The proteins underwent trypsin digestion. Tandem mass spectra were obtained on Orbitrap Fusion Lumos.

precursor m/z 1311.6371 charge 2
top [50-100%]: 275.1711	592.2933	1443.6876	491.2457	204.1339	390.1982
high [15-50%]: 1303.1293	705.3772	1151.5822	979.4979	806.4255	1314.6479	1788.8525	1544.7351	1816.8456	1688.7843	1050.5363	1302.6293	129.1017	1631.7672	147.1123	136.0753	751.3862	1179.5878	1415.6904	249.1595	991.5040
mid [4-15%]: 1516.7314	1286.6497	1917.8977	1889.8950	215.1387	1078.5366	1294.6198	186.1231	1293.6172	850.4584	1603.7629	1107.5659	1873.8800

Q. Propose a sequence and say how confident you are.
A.
  YLGNFRVEATYETSGQTLTTDAGK [firm, 99%]

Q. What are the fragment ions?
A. 147.11 = y1, 204.13 = y2, 275.17 = y3, 390.20 = y4, 491.25 = y5, 592.29 = y6, 705.38 = y7, 806.43 = y8, 991.50 = y10, 1078.54 = y11, 1179.59 = y12, 751.39 = b6, 850.46 = b7, 979.50 = b8, 1050.54 = b9, 1151.58 = b10, 1314.65 = b11, 1443.69 = b12, 1544.74 = b13, 1631.77 = b14, 1688.78 = b15, 1816.85 = b16, 1917.90 = b17, 129.10 = y1-H2O, 186.12 = y2-H2O, 249.16 = a2, 1286.65 = a11, 1415.69 = a12, 1603.76 = a14, 1788.85 = a16, 1889.90 = a17, 1302.63 = precursor-H2O^2, 1303.13 = precursor-NH3^2, 215.14 = int. TL, 136.08 = immonium Y

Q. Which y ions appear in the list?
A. y1, y2, y3, y4, y5, y6, y7, y8, y10, y11 and y12.

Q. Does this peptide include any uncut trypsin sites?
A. Missed after R6; count 1.